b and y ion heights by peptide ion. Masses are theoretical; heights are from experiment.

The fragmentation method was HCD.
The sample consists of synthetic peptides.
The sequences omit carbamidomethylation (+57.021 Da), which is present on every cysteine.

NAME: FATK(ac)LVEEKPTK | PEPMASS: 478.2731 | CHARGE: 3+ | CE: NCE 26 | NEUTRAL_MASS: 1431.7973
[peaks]
147.113 ... 4.0% = y1, 219.113 ... 26.0% = b2, 248.160 ... 2.0% = y2, 301.679 ... 4.0% = y5^2, 302.179 ... 2.0% = b5^2, 345.213 ... 15.0% = y3, 366.200 ... 2.0% = y6^2, 415.735 ... 5.0% = y7^2, 416.234 ... 2.0% = b7^2, 472.277 ... 64.0% = y8^2,
473.308 ... 7.0% = y4, 490.266 ... 4.0% = b4, 557.329 ... 17.0% = y9^2, 602.351 ... 9.0% = y5, 603.350 ... 9.0% = b5, 607.853 ... 100.0% = y10^2, 643.372 ... 55.0% = y11^2, 731.393 ... 24.0% = y6, 830.462 ... 18.0% = y7, 831.461 ... 6.0% = b7,
943.546 ... 22.0% = y8
$$$$

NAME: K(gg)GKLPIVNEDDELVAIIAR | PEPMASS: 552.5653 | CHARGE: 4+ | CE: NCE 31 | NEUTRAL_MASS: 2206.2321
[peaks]
175.119 ... 8.0% = y1, 236.666 ... 4.0% = y4^2, 246.156 ... 8.0% = y2, 272.184 ... 3.0% = y5^2, 300.167 ... 1.0% = b2, 319.703 ... 2.0% = b5^2, 321.719 ... 2.0% = y6^2, 359.240 ... 36.0% = y3, 376.245 ... 1.0% = b6^2, 425.779 ... 2.0% = b7^2,
428.262 ... 2.0% = b3, 472.324 ... 43.0% = y4, 482.801 ... 2.0% = b8^2, 541.346 ... 7.0% = b4, 543.361 ... 100.0% = y5, 547.322 ... 4.0% = b9^2, 604.835 ... 7.0% = b10^2, 642.430 ... 33.0% = y6, 662.349 ... 31.0% = b11^2, 726.870 ... 88.0% = b12^2,
751.482 ... 8.0% = b6, 755.514 ... 3.0% = y7, 783.412 ... 45.0% = b13^2, 832.946 ... 6.0% = b14^2, 833.954 ... 3.0% = y15^2, 850.551 ... 12.0% = b7, 868.465 ... 5.0% = b15^2, 964.594 ... 3.0% = b8, 1093.636 ... 1.0% = b9, 1208.663 ... 1.0% = b10,
1452.733 ... 2.0% = b12
$$$$

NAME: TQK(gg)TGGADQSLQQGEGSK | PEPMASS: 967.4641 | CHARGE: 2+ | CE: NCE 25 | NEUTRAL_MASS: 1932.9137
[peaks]
230.114 ... 15.0% = b2, 291.166 ... 27.0% = y3, 472.251 ... 51.0% = b3, 477.230 ... 28.0% = y5, 573.299 ... 30.0% = b4, 605.289 ... 20.0% = y6, 630.321 ... 11.0% = b5, 733.348 ... 25.0% = y7, 758.379 ... 21.0% = b7, 846.432 ... 11.0% = y8,
852.911 ... 100.0% = y16^2, 873.406 ... 21.0% = b8, 933.464 ... 31.0% = y9, 1001.465 ... 11.0% = b9, 1061.522 ... 31.0% = y10, 1176.549 ... 34.0% = y11, 1201.581 ... 18.0% = b11, 1247.586 ... 13.0% = y12, 1304.608 ... 22.0% = y13, 1329.639 ... 17.0% = b12,
1361.629 ... 77.0% = y14, 1457.698 ... 10.0% = b13, 1462.677 ... 71.0% = y15, 1643.762 ... 8.0% = b15, 1704.815 ... 9.0% = y16
$$$$

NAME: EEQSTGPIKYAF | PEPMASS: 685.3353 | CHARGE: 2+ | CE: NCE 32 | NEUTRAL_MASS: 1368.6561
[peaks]
166.086 ... 100.0% = y1, 237.123 ... 45.0% = y2, 259.092 ... 30.0% = b2, 369.713 ... 6.0% = y6^2, 387.151 ... 22.0% = b3, 400.187 ... 8.0% = y3, 474.183 ... 7.0% = b4, 528.282 ... 88.0% = y4, 556.293 ... 4.0% = y10^2, 567.277 ... 15.0% = b10^2,
575.231 ... 3.0% = b5, 632.252 ... 5.0% = b6, 641.366 ... 3.0% = y5, 738.419 ... 33.0% = y6, 795.440 ... 49.0% = y7, 842.389 ... 16.0% = b8, 896.488 ... 30.0% = y8, 970.484 ... 8.0% = b9, 983.520 ... 46.0% = y9, 1111.578 ... 8.0% = y10,
1133.547 ... 21.0% = b10, 1204.584 ... 14.0% = b11, 1240.621 ... 2.0% = y11
$$$$

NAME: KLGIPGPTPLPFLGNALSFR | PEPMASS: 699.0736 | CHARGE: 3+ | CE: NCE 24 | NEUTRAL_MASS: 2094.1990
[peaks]
175.119 ... 2.0% = y1, 322.187 ... 3.0% = y2, 382.737 ... 3.0% = b8^2, 409.219 ... 13.0% = y3, 412.292 ... 25.0% = b4, 431.263 ... 9.0% = b9^2, 439.248 ... 4.0% = y8^2, 487.805 ... 6.0% = b10^2, 509.345 ... 8.0% = b5, 522.303 ... 17.0% = y4,
536.332 ... 11.0% = b11^2, 561.309 ... 100.0% = y10^2, 566.366 ... 2.0% = b6, 593.341 ... 8.0% = y5, 609.866 ... 9.0% = b12^2, 666.408 ... 6.0% = b13^2, 694.919 ... 2.0% = b14^2, 707.383 ... 15.0% = y6, 751.940 ... 3.0% = b15^2, 764.405 ... 72.0% = y7,
764.466 ... 13.0% = b8, 787.459 ... 10.0% = b16^2, 842.464 ... 15.0% = y16^2, 861.519 ... 2.0% = b9, 877.489 ... 21.0% = y8, 974.603 ... 55.0% = b10, 1024.557 ... 9.0% = y9, 1121.610 ... 40.0% = y10, 1218.724 ... 8.0% = b12, 1331.747 ... 2.0% = y12
$$$$

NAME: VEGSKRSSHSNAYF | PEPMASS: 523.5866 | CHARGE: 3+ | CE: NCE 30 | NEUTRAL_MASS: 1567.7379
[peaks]
166.086 ... 40.0% = y1, 229.118 ... 6.0% = b2, 329.150 ... 9.0% = y2, 484.749 ... 3.0% = b9^2, 528.265 ... 2.0% = b10^2, 585.286 ... 17.0% = b11^2, 598.794 ... 2.0% = y10^2, 620.805 ... 100.0% = b12^2, 670.821 ... 7.0% = y12^2, 702.337 ... 35.0% = b13^2,
735.342 ... 5.0% = y13^2
$$$$

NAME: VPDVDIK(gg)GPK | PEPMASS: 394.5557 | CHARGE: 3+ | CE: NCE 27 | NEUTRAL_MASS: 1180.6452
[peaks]
147.113 ... 17.0% = y1, 197.128 ... 15.0% = b2, 244.166 ... 25.0% = y2, 301.187 ... 90.0% = y3, 312.155 ... 23.0% = b3, 328.708 ... 3.0% = y5^2, 411.224 ... 7.0% = b4, 493.269 ... 4.0% = y8^2, 526.251 ... 30.0% = b5, 541.796 ... 100.0% = y9^2,
543.325 ... 45.0% = y4, 639.335 ... 8.0% = b6, 656.409 ... 20.0% = y5, 771.436 ... 46.0% = y6, 870.504 ... 39.0% = y7, 938.494 ... 2.0% = b8, 985.531 ... 42.0% = y8
$$$$

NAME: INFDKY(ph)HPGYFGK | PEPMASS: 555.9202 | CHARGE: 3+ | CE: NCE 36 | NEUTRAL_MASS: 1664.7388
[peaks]
147.113 ... 74.0% = y1, 204.134 ... 54.0% = y2, 228.134 ... 32.0% = b2, 334.674 ... 36.0% = y6^2, 351.203 ... 39.0% = y3, 514.266 ... 10.0% = y4, 571.287 ... 34.0% = y5, 588.766 ... 11.0% = y9^2, 646.279 ... 27.0% = y10^2, 668.340 ... 100.0% = y6,
719.813 ... 27.0% = y11^2, 776.835 ... 11.0% = y12^2, 805.399 ... 10.0% = y7, 998.413 ... 7.0% = b7, 1048.429 ... 20.0% = y8
$$$$

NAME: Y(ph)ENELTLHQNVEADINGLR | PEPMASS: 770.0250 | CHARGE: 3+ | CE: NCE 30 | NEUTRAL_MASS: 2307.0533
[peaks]
175.119 ... 13.0% = y1, 373.080 ... 42.0% = b2, 459.267 ... 28.0% = y4, 572.352 ... 35.0% = y5, 616.165 ... 31.0% = b4, 683.347 ... 65.0% = y12^2, 687.378 ... 34.0% = y6, 739.889 ... 17.0% = y13^2, 758.416 ... 51.0% = y7, 790.413 ... 47.0% = y14^2,
846.955 ... 43.0% = y15^2, 887.458 ... 100.0% = y8, 911.476 ... 27.0% = y16^2, 968.498 ... 87.0% = y17^2, 986.527 ... 23.0% = y9, 1033.019 ... 5.0% = y18^2, 1100.569 ... 34.0% = y10, 1228.628 ... 23.0% = y11, 1365.687 ... 8.0% = y12
$$$$

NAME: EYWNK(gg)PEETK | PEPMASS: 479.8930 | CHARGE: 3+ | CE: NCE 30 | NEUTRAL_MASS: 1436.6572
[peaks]
147.113 ... 7.0% = y1, 248.160 ... 17.0% = y2, 293.113 ... 3.0% = b2, 302.153 ... 17.0% = y5^2, 377.203 ... 9.0% = y3, 423.222 ... 11.0% = y6^2, 506.246 ... 12.0% = y4, 573.283 ... 4.0% = y8^2, 593.235 ... 1.0% = b4, 603.298 ... 100.0% = y5,
654.815 ... 1.0% = y9^2, 845.436 ... 4.0% = y6, 959.479 ... 3.0% = y7
$$$$

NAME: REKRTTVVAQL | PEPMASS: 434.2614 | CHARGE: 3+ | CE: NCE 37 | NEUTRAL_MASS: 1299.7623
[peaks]
132.102 ... 47.0% = y1, 260.160 ... 2.0% = y2, 285.677 ... 3.0% = b4^2, 286.151 ... 6.0% = b2, 336.201 ... 2.0% = b5^2, 386.725 ... 17.0% = b6^2, 414.246 ... 27.0% = b3, 436.259 ... 71.0% = b7^2, 485.793 ... 100.0% = b8^2, 508.317 ... 10.0% = y9^2,
521.312 ... 75.0% = b9^2, 585.341 ... 26.0% = b10^2, 871.511 ... 3.0% = b7, 970.579 ... 1.0% = b8, 1041.616 ... 2.0% = b9
$$$$

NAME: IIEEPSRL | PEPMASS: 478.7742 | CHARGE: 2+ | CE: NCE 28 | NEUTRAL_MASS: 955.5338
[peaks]
227.175 ... 32.0% = b2, 236.648 ... 6.0% = y4^2, 356.218 ... 6.0% = b3, 375.235 ... 1.0% = y3, 422.232 ... 3.0% = y7^2, 472.288 ... 39.0% = y4, 485.261 ... 2.0% = b4, 601.330 ... 22.0% = y5, 730.373 ... 100.0% = y6, 843.457 ... 13.0% = y7
$$$$

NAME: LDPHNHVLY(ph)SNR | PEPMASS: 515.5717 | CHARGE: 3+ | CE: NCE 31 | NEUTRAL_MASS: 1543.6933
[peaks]
175.119 ... 6.7% = y1, 229.118 ... 14.7% = b2, 289.162 ... 1.3% = y2, 357.670 ... 2.7% = b6^2, 366.657 ... 8.0% = y5^2, 376.194 ... 8.0% = y3, 416.192 ... 6.7% = y6^2, 484.721 ... 2.7% = y7^2, 541.743 ... 22.7% = y8^2, 610.272 ... 48.0% = y9^2,
619.224 ... 29.3% = y4, 658.798 ... 100.0% = y10^2, 714.332 ... 6.7% = b6, 716.312 ... 6.7% = y11^2, 732.308 ... 50.7% = y5, 831.376 ... 16.0% = y6, 968.435 ... 12.0% = y7, 1082.478 ... 12.0% = y8
$$$$